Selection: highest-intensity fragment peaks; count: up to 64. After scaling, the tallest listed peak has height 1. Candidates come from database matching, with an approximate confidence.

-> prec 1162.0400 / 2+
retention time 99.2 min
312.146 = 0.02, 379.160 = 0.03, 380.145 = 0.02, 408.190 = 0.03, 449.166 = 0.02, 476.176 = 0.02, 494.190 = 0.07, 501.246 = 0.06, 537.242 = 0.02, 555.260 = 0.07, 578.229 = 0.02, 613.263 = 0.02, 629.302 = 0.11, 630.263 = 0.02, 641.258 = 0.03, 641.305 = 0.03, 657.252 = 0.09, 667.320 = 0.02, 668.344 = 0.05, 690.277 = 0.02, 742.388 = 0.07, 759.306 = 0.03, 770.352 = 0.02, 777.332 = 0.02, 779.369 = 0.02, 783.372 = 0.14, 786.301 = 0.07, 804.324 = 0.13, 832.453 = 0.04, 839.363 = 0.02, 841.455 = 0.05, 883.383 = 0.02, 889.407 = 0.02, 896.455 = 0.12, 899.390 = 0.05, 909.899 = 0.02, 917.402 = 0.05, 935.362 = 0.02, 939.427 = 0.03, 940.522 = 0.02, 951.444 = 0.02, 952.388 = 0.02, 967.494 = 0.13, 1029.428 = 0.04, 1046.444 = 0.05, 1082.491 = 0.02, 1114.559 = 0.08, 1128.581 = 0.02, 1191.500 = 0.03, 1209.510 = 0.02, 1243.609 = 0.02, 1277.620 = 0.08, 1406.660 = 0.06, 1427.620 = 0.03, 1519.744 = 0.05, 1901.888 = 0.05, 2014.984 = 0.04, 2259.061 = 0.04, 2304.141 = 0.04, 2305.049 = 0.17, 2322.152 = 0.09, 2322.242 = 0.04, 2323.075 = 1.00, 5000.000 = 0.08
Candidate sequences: {"YNTDYFIEYFALDLFM(ox)NK": 0.99}
Chemical formula: C111H151N21O32S | Calculated monoisotopic mass: 2322.0555 Da | Precursor mass error: +4.3 ppm | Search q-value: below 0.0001 | Order taken from the database: Y1-T3, M16-K18
Peak identities: prec (2323.075); y6 (783.372); b6 (804.324); y8 (967.494); y7 (896.455); b5 (657.252); y9 (1114.559); y10 (1277.620); b6-H2O (786.301); y4 (555.260); b4 (494.190); y11 (1406.660); y12 (1519.744); b7 (917.402); b8 (1046.444); y5 (668.344); b7-H2O (899.390); b8-NH3 (1029.428); y7-CH4SO (832.453); b11 (1427.620); b3 (379.160); b9-H2O (1191.500); y3 (408.190); b4-H2O (476.176); b9 (1209.510); a7 (889.407); int. TDY (380.145)

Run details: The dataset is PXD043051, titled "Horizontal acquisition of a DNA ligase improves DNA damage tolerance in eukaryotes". Species sampled: Adineta vaga. Sample details: material: whole animal soluble protein extract. Proteolytic enzyme: trypsin. Data acquired on timsTOF Pro.